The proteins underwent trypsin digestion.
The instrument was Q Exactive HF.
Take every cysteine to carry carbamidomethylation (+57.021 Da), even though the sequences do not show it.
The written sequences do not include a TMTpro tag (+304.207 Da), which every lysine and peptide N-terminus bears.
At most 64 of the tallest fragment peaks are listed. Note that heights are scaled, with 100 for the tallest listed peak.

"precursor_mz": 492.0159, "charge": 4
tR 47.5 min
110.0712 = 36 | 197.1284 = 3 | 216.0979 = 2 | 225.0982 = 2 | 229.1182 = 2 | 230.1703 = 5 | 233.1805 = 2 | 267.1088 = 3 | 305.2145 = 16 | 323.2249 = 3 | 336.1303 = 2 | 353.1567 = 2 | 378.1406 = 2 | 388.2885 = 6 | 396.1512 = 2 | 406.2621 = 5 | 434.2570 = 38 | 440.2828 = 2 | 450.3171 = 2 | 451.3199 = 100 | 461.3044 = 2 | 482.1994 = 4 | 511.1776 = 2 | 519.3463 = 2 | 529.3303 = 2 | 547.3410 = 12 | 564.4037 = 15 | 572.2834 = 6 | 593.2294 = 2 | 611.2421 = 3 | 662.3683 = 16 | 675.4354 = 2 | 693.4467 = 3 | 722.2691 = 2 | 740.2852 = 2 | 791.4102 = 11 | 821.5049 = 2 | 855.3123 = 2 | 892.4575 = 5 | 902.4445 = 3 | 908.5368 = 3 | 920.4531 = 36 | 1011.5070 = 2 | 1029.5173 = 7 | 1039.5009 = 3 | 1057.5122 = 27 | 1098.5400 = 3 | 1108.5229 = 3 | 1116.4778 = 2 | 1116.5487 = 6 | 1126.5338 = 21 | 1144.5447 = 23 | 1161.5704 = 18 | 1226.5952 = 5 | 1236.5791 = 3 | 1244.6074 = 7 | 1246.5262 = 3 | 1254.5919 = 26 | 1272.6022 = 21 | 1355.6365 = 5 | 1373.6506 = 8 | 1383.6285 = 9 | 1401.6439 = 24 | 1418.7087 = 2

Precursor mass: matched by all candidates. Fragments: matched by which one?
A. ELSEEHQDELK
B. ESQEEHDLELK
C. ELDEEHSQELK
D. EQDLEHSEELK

The answer is C. Matched b and y fragment ions: 10 for A, 6 for B, 15 for C and 7 for D.

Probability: 99%
Explained peaks: 451.32 y1, 434.26 b1, 920.45 b5, 110.07 immonium H, 1057.51 b6, 1254.59 b8-H2O, 1401.64 b9, 1144.54 b7, 1126.53 b7-H2O, 1272.60 b8, 662.37 b3, 305.21 whole tag, 564.40 y2, 547.34 b2, 791.41 b4, 1383.63 b9-H2O, 1373.65 a9, 1029.52 a6, 1244.61 a8, 1116.55 a7, 406.26 a1, 892.46 a5, 482.20 internal EHSQ, 1039.50 b6-H2O, 908.54 y5, 267.11 internal EH, 902.44 b5-H2O, 693.45 y3, 529.33 b2-H2O, 511.18 internal DEEH, 396.15 internal EEH, 225.10 internal HS, 216.10 internal SQ, 353.16 internal HSQ, 1418.71 y9, 821.50 y4, 519.35 a2, 378.14 internal EEH-H2O, 229.12 internal LD, 675.44 y3-H2O